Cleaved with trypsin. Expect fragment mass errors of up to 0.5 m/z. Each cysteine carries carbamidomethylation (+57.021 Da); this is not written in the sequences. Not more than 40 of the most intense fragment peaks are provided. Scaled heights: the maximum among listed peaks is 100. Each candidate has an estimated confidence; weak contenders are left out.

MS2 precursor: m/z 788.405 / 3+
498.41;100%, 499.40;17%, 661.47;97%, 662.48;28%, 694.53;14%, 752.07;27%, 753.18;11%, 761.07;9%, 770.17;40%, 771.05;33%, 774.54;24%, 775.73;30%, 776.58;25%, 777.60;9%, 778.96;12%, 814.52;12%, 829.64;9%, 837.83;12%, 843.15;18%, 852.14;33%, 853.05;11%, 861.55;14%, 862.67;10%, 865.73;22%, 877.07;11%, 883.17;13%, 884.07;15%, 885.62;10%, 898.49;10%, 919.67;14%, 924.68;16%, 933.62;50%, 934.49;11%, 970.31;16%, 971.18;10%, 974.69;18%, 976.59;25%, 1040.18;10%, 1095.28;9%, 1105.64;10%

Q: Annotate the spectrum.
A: 498.41 (y4), 661.47 (y5 +Y), 774.54 (y6 +L), 861.55 (y7 +S), 976.59 (y8 +D), 1105.64 (y9 +E), 775.73 (y13^2), 974.69 (y17^2), 814.52 (b8), 885.62 (b9 +A), 694.53 (b13^2), 752.07 (b14^2 +D), 852.14 (b16^2 +SL), 933.62 (b17^2 +Y), 1095.28 (b20^2 +PLL), 843.15 (b16-H2O^2), 924.68 (b17-H2O^2), 499.40 (y4+i), 662.48 (y5+i)

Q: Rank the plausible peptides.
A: SKEALEGVAMELEDSLYPLLR
Probability: 99%

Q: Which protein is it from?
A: malate dehydrogenase (NADP(+)) (NADP-mdh, Q9FNS5), residues 112 to 132.

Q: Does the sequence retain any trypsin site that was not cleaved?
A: missed=1; after K2.

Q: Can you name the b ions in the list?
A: b8, b9, b13, b14, b16, b17 and b20.